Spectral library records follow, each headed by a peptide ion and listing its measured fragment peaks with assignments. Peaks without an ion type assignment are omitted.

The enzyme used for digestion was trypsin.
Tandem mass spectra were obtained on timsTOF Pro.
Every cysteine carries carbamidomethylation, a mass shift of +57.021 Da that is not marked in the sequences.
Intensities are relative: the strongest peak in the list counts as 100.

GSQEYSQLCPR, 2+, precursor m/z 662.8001
MZ:432.199 | I:5 | ion:y3
MZ:453.216 | I:7 | ion:y7-H2O++
MZ:526.740 | I:7 | ion:y8++
MZ:545.283 | I:32 | ion:y4
MZ:565.218 | I:7 | ion:b5
MZ:581.767 | I:12 | ion:y9-H2O++
MZ:634.291 | I:11 | ion:y10++
MZ:653.786 | I:12 | ion:parent-H2O++
MZ:673.342 | I:23 | ion:y5
MZ:760.374 | I:100 | ion:y6
MZ:923.439 | I:74 | ion:y7
MZ:1052.483 | I:25 | ion:y8
Estimated confidence: 0.99

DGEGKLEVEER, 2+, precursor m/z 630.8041
MZ:304.158 | I:4 | ion:y2
MZ:451.749 | I:6 | ion:y7++
MZ:469.204 | I:6 | ion:b5-H2O
MZ:480.257 | I:18 | ion:y8++
MZ:532.270 | I:20 | ion:y4
MZ:535.774 | I:4 | ion:y9-H2O++
MZ:544.783 | I:3 | ion:y9++
MZ:573.292 | I:18 | ion:y10++
MZ:582.287 | I:8 | ion:b6-H2O
MZ:621.800 | I:17 | ion:parent-H2O++
MZ:643.308 | I:5 | ion:y5-H2O
MZ:661.313 | I:35 | ion:y5
MZ:729.338 | I:7 | ion:b7
MZ:774.398 | I:90 | ion:y6
MZ:828.419 | I:4 | ion:b8
MZ:902.497 | I:10 | ion:y7
MZ:942.488 | I:2 | ion:y8-NH3
MZ:959.509 | I:40 | ion:y8
MZ:1260.608 | I:100 | ion:parent
Estimated confidence: 0.99

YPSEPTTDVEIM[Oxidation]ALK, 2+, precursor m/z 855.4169
MZ:330.140 | I:1 | ion:b3-H2O
MZ:348.153 | I:1 | ion:b3
MZ:449.199 | I:3 | ion:a4
MZ:459.187 | I:6 | ion:b4-H2O
MZ:477.197 | I:12 | ion:b4
MZ:591.352 | I:2 | ion:y5
MZ:613.284 | I:2 | ion:internal PSEPTT
MZ:643.294 | I:2 | ion:internal PTTDVE
MZ:720.396 | I:1 | ion:y6
MZ:764.871 | I:2 | ion:y14-H2O++
MZ:819.463 | I:3 | ion:y7
MZ:846.411 | I:6 | ion:parent-H2O++
MZ:870.497 | I:1 | ion:y8-CH4SO
MZ:891.368 | I:2 | ion:b8
MZ:934.489 | I:2 | ion:y8
MZ:1119.480 | I:2 | ion:b10
MZ:1232.571 | I:2 | ion:b11
MZ:1233.640 | I:25 | ion:y11
MZ:1449.715 | I:2 | ion:y13
MZ:1482.763 | I:6 | ion:y14-CH4SO
MZ:1546.761 | I:22 | ion:y14
MZ:1709.826 | I:100 | ion:parent
Estimated confidence: 0.99